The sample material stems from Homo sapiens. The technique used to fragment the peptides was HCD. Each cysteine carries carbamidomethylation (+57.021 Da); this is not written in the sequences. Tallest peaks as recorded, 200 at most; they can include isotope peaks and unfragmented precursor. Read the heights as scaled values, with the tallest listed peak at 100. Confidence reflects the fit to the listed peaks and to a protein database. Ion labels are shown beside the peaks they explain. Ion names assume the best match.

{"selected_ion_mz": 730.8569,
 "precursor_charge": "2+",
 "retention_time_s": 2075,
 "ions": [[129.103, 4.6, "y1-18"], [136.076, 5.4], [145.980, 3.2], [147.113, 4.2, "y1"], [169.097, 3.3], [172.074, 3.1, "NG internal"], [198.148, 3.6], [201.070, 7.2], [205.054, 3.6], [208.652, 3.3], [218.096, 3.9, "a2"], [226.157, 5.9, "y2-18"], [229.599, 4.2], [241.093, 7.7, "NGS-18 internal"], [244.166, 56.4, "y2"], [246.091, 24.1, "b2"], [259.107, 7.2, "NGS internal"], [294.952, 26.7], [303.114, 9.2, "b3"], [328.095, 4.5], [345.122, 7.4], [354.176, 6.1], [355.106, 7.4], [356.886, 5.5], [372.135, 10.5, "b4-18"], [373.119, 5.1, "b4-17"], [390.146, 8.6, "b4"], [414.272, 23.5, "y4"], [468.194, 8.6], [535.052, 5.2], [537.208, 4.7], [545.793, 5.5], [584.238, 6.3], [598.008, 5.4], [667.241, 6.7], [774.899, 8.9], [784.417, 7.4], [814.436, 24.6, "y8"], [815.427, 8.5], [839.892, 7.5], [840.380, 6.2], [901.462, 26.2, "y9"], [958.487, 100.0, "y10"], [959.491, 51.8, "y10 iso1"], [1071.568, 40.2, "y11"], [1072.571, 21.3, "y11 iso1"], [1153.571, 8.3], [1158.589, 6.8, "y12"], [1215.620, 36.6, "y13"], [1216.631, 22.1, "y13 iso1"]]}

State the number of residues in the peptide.
15 residues in total.

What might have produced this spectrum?
MNGSLGSGDIDGLPK
Reliability: confident
Next best: none in contention